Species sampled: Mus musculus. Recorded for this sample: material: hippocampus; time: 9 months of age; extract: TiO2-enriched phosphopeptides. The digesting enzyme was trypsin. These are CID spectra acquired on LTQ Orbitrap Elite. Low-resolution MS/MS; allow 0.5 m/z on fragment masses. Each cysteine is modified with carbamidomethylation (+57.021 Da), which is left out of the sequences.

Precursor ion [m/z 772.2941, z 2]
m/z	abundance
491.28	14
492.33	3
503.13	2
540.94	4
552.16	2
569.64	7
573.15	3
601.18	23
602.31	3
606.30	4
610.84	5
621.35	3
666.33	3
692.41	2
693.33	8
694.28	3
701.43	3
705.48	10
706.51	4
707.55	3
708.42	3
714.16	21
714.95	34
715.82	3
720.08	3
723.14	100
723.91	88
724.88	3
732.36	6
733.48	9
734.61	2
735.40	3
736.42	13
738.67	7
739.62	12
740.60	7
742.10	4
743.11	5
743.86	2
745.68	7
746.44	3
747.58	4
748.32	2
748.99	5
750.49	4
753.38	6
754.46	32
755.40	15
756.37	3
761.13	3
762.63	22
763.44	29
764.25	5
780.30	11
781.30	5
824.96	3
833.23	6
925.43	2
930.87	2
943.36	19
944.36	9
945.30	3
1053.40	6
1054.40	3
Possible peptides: {"(pyro)-QNT(ph)GHYSSDNTTR": "99%"}
Chemical formula: C58H87N20O28P; Theoretical neutral mass: 1542.5736 Da; Mass error: +0.0 ppm; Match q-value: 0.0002; Protein: Tomoregulin-2 (Tmeff2, Q9QYM9); Residues: 356-368
Assigned peaks:
  491.28 y4
  492.33 y4+i
  503.13 b5-H3PO4
  573.15 a5
  601.18 b5
  602.31 b5+i
  606.30 y5
  666.33 b6-H3PO4
  693.33 y6
  694.28 y6+i
  723.14 p-H3PO4²⁺
  753.38 b7-H3PO4
  763.44 p-H2O²⁺
  780.30 y7
  781.30 y7+i
  833.23 b7-H2O
  925.43 y8-H2O
  943.36 y8
  944.36 y8+i
  1053.40 b9
  1054.40 b9+i